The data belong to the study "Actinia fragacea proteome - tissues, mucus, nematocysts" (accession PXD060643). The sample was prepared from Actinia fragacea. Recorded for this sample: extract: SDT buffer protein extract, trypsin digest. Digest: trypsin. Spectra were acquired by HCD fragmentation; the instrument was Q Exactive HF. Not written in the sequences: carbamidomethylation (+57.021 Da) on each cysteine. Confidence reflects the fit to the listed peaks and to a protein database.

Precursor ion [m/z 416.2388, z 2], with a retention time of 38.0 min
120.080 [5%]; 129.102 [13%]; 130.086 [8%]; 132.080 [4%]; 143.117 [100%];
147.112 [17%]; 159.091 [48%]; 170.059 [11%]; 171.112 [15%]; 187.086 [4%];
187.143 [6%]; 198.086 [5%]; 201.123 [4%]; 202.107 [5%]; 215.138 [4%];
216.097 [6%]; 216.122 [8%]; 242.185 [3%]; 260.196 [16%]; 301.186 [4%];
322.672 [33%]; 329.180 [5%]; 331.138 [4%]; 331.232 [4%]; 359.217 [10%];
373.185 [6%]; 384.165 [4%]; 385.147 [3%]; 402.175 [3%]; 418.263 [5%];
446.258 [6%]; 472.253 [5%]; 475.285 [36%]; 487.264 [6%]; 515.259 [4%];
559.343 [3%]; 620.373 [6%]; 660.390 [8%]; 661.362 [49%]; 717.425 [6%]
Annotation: 147.11 [y1 +K]; 260.20 [y2 +L]; 331.23 [y3 +A]; 418.26 [y4 +S]; 475.29 [y5 +G]; 661.36 [y6 +W]; 171.11 [b2 +GL]; 129.10 [y1-H2O]; 130.09 [y1-NH3]; 242.19 [y2-H2O]; 201.12 [y4-NH3(2+)]; 322.67 [y6-NH3(2+)]; 143.12 [a2]; 198.09 [GSA-H2O internal]; 216.10 [GSA internal]; 329.18 [GSAL internal]; 331.14 [WGS internal]; 402.18 [WGSA internal]; 159.09 [W immonium]
Top hit: GLWGSALK [firm]
Modifications: none
Monoisotopic mass: 830.4650 Da
Precursor error: -2.4 ppm
Intensity explained: 76%
Cleavages seen: 6 of 7
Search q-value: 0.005
Source protein: Betaine--homocysteine S-methyltransferase 1-like isoform X1 (LOC116297504, A0A6P8I1E8)
Location: 326-333
Neutral mass: 830.463 Da
Cleavage: one end was not made by the enzyme